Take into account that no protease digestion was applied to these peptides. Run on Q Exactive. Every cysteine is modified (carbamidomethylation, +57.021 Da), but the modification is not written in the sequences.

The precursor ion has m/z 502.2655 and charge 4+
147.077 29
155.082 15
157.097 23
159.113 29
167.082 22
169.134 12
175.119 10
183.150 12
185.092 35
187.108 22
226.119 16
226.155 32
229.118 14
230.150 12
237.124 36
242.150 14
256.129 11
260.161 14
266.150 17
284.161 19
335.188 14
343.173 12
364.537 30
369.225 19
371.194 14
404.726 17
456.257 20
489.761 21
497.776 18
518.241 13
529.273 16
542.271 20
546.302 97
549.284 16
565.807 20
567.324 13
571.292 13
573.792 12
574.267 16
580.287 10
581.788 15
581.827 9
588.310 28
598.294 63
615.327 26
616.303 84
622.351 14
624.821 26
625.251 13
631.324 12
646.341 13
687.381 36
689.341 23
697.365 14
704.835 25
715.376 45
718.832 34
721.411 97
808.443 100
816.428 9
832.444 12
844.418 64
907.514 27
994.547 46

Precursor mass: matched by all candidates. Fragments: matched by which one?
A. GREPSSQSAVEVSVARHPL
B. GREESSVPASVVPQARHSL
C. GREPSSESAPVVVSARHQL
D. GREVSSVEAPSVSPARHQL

D
Compare the matched b and y ions: 2 for A, 5 for B, 4 for C and 17 for D.

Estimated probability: 0.99
Marked peaks:
- y7, 808.443
- y6, 721.411
- y10 2+, 546.302
- b6, 616.303
- b8, 844.418
- b6-H2O, 598.294
- y9, 994.547
- b7, 715.376
- a7, 687.381
- int(PS), 185.092
- y10 3+, 364.537
- int(VS-CO), 159.113
- a6, 588.310
- y8, 907.514
- int(PS-CO), 157.097
- int(PS-H2O), 167.082
- int(VS), 187.108
- int(PSV), 284.161
- y9 2+, 497.776
- int(PSV-H2O), 266.150
- y7 2+, 404.726
- b5, 529.273
- y2-H2O, 242.150
- int(PSVS), 371.194
- int(EV), 229.118
- y2, 260.161
- b7-H2O, 697.365
- y12 2+, 646.341
- b3, 343.173
- y16 2+, 832.444
- int(APS), 256.129
- a8, 816.428
- y11 2+, 581.827